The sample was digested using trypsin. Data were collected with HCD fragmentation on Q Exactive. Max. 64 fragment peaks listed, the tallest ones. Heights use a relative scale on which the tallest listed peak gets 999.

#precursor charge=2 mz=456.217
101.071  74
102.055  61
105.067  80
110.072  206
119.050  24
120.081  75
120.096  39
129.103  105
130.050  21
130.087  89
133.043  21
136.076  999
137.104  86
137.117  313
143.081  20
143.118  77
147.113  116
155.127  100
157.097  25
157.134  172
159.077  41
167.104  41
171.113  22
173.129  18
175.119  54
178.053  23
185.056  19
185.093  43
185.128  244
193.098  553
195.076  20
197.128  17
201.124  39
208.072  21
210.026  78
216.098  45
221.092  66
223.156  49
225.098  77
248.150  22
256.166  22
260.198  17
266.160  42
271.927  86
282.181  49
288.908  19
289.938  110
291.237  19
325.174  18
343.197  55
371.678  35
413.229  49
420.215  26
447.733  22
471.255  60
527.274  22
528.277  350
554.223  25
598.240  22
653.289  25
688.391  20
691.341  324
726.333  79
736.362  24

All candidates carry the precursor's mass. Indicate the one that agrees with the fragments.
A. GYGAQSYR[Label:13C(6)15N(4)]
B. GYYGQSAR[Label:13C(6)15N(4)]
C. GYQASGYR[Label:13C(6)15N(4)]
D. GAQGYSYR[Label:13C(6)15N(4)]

B. How many b and y ions match? 3 for A, 7 for B, 3 for C and 1 for D.

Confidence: 0.99
Fragment annotation:
185.128  y1
256.166  y2
343.197  y3
471.255  y4
528.277  y5
691.341  y6
221.092  b2
193.098  a2
159.077  int SA
216.098  int QS
101.071  imm(Q)
136.076  imm(Y)